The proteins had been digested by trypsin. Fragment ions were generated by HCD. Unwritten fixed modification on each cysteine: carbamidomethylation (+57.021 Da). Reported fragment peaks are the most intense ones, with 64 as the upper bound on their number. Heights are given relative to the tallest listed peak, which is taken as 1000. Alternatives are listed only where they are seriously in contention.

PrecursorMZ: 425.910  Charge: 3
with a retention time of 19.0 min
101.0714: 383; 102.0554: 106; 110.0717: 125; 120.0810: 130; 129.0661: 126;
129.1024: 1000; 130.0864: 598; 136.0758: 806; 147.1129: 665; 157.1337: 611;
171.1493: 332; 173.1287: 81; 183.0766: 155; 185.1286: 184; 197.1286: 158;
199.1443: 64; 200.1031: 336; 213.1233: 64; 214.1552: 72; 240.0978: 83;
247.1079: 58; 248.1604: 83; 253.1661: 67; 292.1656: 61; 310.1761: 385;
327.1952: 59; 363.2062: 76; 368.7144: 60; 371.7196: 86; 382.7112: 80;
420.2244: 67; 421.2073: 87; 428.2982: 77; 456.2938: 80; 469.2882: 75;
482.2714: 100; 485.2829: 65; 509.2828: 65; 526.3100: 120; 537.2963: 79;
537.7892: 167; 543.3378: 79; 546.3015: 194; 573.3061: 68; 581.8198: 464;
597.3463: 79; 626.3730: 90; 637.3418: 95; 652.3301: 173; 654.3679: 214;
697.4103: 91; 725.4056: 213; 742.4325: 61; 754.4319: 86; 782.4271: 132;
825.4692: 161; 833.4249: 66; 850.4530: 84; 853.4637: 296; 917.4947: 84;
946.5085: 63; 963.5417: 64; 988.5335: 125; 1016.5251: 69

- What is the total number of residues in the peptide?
  The peptide has 10 residues.

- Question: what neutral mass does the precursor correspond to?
  1274.708 Da, from (m/z − 1.00728) × 3.

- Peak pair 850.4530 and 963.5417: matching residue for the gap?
  The gap is 113.0887, which matches leucine or isoleucine (L/I), residue mass 113.0841.

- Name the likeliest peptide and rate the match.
  1) LAQIRQQQYK: very strong, 99%

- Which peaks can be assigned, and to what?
  - imm Q, 101.0714
- y1-H2O, 129.1024
- y1-NH3, 130.0864
- imm Y, 136.0758
- y1, 147.1129
- a2, 157.1337
- b2, 185.1286
- int AQ, 200.1031
- y2-H2O, 292.1656
- y2, 310.1761
- y3-H2O, 420.2244
- y3-NH3, 421.2073
- int AQIR, 469.2882
- y7^2, 482.2714
- int QIRQ, 526.3100
- y8-NH3^2, 537.7892
- y8^2, 546.3015
- y9-NH3^2, 573.3061
- y9^2, 581.8198
- y6-NH3, 833.4249
- y6, 850.4530
- y7-NH3, 946.5085
- y7, 963.5417

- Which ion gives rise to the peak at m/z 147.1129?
  For m/z 147.1129, the assignment is y1: the last residue (K), charge 1+.

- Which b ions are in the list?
  b2.

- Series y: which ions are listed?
  y1, y2, y6, y7, y8 and y9.